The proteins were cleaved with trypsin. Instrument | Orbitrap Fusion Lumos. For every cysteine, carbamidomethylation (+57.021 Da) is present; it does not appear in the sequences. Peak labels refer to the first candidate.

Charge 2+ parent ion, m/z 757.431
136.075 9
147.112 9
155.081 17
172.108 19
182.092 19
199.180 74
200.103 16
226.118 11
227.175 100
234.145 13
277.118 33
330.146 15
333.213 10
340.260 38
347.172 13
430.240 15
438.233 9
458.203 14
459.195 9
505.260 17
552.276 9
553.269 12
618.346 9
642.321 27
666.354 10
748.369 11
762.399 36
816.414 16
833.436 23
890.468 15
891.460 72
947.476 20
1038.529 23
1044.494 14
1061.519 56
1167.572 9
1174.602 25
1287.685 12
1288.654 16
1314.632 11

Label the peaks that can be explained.
147.11 [y1], 234.15 [y2], 333.21 [y3], 505.26 [y5], 618.35 [y6], 762.40 [y8], 833.44 [y9], 947.48 [y10], 1061.52 [y11], 1174.60 [y12], 1287.69 [y13], 227.18 [b2], 340.26 [b3], 816.41 [y9-NH3], 1044.49 [y11-NH3], 199.18 [a2]

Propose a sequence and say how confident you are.
LLLINNAGSLGDVSK 99%
Likely co-fragmented peptide: QAFEFPQINYQK, charge 2, m/z 756.88; its peaks: 200.10 [b2], 347.17 [b3], 438.23 [y3], 552.28 [y4], 890.47 [y7]